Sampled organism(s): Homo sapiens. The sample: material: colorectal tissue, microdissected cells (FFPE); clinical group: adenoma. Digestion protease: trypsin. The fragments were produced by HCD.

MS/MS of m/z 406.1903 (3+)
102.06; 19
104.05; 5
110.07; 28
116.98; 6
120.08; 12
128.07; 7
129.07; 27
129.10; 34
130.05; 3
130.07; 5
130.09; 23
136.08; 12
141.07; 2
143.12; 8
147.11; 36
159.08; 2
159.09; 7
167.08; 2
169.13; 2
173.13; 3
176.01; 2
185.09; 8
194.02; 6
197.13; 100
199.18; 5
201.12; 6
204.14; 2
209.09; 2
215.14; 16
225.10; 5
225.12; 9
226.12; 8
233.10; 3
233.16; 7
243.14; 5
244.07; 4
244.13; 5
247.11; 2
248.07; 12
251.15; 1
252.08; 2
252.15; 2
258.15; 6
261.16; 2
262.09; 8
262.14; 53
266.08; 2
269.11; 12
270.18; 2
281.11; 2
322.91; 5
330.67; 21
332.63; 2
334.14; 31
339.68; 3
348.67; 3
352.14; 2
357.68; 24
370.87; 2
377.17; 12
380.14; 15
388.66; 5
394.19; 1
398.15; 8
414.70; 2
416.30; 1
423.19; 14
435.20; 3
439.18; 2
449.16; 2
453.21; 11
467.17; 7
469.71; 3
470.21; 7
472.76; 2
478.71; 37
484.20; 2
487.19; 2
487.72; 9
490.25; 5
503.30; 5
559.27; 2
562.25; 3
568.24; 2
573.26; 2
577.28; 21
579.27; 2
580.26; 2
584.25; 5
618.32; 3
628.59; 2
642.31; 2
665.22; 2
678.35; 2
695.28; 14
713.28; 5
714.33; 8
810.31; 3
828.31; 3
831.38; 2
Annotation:
147.11 y1 +K
262.14 y2 +D
377.17 y3 +N[+0.9840]
490.25 y4 +I
577.28 y5 +S
714.33 y6 +H
357.68 y6++
423.19 y7++ +M
487.72 y8++ +E
129.10 y1-H2O
130.09 y1-NH3
244.13 y2-H2O
559.27 y5-H2O
348.67 y6-H2O++
478.71 y8-H2O++
225.12 b2-H2O
469.71 b8-NH3++
102.06 a1
215.14 a2
380.14 internal EMH-H2O
398.15 internal EMH
453.21 internal HSIN[+0.9840]
104.05 immonium M
110.07 immonium H
Assignment: EIEMHSIN[+0.9840]DK
Est. probability: 0.99
PTMs: deamidation on N8
Mass error: +4.0 ppm
Matched intensity: 46%
Taxon: Homo sapiens
Observed mass: 1215.549 Da
Residues whose order the peaks leave open: E1-I2